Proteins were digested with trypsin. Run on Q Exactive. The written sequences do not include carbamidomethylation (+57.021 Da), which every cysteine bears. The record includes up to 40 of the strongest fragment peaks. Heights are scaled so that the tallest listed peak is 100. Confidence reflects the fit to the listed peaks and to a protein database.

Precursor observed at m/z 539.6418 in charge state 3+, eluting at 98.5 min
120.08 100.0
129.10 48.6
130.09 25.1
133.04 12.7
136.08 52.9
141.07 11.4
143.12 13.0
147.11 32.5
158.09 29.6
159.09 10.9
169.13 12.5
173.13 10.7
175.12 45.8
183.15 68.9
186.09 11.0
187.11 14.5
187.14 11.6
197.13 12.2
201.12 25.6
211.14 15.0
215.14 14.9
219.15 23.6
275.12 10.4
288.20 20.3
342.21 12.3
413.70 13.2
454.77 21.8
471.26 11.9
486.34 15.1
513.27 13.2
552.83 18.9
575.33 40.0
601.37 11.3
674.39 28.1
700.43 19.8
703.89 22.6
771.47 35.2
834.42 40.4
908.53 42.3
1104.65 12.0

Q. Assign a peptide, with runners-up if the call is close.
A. {"PISTNPVHAVDVVLR": "very high"}

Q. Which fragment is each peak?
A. 158.09 [y1-NH3], 169.13 [int PV-CO], 173.13 [int IS-CO], 175.12 [y1], 183.15 [a2], 197.13 [int PV], 201.12 [int IS], 211.14 [b2], 288.20 [y2], 454.77 [y8^2], 486.34 [y4], 513.27 [b5], 552.83 [y10^2], 601.37 [y5], 700.43 [y6], 703.89 [y13^2], 771.47 [y7], 908.53 [y8], 1104.65 [y10]

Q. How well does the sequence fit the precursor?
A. The calculated m/z comes out at 539.6421, for an error of -0.6 ppm.